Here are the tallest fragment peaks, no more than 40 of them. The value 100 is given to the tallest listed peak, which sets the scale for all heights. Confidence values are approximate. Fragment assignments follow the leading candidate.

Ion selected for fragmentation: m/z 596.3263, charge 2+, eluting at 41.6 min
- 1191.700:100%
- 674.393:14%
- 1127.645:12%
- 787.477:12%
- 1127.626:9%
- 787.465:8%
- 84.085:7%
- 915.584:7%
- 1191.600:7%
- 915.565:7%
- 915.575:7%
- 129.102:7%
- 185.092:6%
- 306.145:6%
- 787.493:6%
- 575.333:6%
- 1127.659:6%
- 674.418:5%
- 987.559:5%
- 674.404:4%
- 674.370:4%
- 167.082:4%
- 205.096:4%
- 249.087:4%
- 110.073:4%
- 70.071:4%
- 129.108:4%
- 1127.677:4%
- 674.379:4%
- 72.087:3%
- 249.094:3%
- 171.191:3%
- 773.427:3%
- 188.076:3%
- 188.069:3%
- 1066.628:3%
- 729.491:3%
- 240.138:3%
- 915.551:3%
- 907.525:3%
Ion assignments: y1 = 205.096; y2 = 306.145; y4 = 575.333; y5 = 674.393; y6 = 787.477; y7 = 915.575; b6 = 773.427; b8 = 987.559; a2 = 249.087
Matches: {"M[+15.9949]EKIVRITW": 0.99}
Precursor error: -8.5 ppm; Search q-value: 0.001; Protein match: Aspartate aminotransferase, cytoplasmic (GOT1, P17174); Position in protein: 288-296; Order not fixed by the main ion series: M1-E2

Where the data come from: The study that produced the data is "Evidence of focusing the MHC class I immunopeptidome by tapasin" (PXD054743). Biological source: Homo sapiens. Experimental condition: strain: LCL 721.220; material: B-lymphoblast cell line; genotype: HLA-B*44:02 with tapasin; extract: MHC class I immunoaffinity purified peptides, acid eluted; fraction: 3. Note that the peptides were measured with no protease digestion. Measurements were performed with TripleTOF 5600 as the instrument.